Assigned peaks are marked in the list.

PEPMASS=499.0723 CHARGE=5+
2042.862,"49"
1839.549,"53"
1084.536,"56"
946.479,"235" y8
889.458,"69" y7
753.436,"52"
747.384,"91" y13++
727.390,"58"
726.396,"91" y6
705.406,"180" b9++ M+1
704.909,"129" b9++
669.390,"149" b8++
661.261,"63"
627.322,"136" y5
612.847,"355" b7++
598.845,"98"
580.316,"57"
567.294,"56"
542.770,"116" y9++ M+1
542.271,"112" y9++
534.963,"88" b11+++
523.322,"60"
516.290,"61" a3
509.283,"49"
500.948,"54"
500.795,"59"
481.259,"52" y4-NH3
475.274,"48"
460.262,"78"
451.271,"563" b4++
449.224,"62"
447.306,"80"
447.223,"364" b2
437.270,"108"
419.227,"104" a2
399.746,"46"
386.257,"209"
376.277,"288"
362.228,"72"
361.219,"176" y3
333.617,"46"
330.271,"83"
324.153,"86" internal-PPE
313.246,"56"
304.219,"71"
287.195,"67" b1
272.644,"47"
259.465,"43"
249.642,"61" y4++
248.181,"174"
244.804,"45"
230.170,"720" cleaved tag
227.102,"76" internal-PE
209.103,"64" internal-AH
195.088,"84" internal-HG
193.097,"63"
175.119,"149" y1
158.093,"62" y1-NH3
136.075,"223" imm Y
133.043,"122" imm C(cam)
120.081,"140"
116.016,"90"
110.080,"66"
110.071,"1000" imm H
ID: [+229.1629]-GC[+57.0215]PK[+229.1629]PPEIAHGYVEHSVR
Certainty: 99%
Mods: a TMT 6/10/11-plex tag on the N-terminus, carbamidomethylation on C2 and a TMT 6/10/11-plex tag on K4
Calculated monoisotopic mass: 2490.3207 Da
Bond coverage: 14 of 17
Protein: Haptoglobin (HP, P00738)
Peptide ends: one end was not made by the enzyme
Residues whose order the peaks leave open: P3-K4, P6-E7, S16-V17

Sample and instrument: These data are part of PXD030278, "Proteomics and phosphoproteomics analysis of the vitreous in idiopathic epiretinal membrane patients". Source organism: Homo sapiens. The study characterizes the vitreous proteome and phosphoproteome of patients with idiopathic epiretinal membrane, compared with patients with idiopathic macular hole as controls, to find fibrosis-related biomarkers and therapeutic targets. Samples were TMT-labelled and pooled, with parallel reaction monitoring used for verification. Recorded for this sample: material: vitreous humor. For digestion, trypsin was used. The instrument was Orbitrap Exploris 480, and the fragmentation method was HCD.